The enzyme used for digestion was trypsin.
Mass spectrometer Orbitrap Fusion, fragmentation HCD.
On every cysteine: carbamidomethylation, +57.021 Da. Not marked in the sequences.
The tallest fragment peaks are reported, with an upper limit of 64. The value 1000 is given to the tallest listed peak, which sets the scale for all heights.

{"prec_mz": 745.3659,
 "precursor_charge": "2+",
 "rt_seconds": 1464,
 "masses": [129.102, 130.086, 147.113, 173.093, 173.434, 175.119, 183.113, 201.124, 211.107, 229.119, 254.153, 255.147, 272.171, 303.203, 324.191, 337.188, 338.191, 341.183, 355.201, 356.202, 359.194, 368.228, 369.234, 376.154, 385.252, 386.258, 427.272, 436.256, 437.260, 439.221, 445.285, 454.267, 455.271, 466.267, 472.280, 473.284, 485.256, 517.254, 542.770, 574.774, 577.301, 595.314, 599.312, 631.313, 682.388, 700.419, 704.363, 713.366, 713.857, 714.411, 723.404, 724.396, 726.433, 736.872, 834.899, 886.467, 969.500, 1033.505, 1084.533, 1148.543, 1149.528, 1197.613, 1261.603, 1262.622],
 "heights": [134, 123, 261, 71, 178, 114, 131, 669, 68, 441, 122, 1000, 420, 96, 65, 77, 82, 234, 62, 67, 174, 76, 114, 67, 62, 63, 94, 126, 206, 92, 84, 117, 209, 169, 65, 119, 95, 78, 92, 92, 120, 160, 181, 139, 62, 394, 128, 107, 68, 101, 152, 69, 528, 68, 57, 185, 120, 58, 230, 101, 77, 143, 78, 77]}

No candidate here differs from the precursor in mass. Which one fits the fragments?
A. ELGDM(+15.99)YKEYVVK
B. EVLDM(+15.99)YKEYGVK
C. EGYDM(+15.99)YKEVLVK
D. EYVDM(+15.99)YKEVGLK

EVLDM(+15.99)YKEYGVK (B). The number of matched b and y ions is 1 for A, 13 for B, 1 for C and 3 for D.

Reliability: almost certain, 99%
Fragment annotation:
129.102,y1-H2O
130.086,y1-NH3
147.113,y1
201.124,a2
211.107,b2-H2O
229.119,b2
303.203,y3
324.191,b3-H2O
376.154,int(LDM(+15.99))
439.221,b4-H2O
466.267,y4
485.256,y8-CH4SO 2+
517.254,y8 2+
542.770,y9-CH4SO 2+
574.774,y9 2+
577.301,y5-H2O
595.314,y5
599.312,y10-CH4SO 2+
631.313,y10 2+
713.366,precursor-CH4SO 2+
723.404,y6
886.467,y7
969.500,y8-CH4SO
1033.505,y8
1084.533,y9-CH4SO
1148.543,y9
1197.613,y10-CH4SO
1261.603,y10